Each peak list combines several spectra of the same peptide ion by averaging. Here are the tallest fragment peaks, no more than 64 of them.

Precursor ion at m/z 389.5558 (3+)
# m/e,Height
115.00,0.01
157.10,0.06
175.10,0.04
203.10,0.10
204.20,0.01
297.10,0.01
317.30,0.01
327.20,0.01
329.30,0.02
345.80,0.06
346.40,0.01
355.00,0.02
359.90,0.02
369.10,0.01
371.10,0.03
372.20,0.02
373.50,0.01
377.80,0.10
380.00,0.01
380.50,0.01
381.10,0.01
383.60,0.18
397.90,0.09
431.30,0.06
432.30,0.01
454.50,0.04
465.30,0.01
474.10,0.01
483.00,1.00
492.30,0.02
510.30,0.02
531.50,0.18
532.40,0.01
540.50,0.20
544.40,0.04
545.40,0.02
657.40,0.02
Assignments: {"y4": 431.30, "y5": 544.40, "y6": 657.40, "y6^2+": 329.30, "y7^2+": 397.90, "y8^2+": 454.50, "y9^2+": 483.00, "y10^2+": 540.50, "b2": 203.10, "b5": 510.30, "y10-18^2+": 531.50, "a2": 175.10, "parent-18^3+": 383.60, "y4 M+1": 432.30}
Match: SDGIHIINLGK
Match confidence: confident, 99%
Modified residues: none
Elemental formula: C51H87N15O16
Calculated mass: 1165.6455 Da
Protein match: Small ribosomal subunit protein uS2B (rps002, Q9P546)
Residues: 46-56
Organism: Schizosaccharomyces pombe
Residues the ladder does not order: N8-K11

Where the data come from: The sample is from Schizosaccharomyces pombe. Precursor fragmentation: CID. Expect fragment mass errors of up to 0.5 m/z.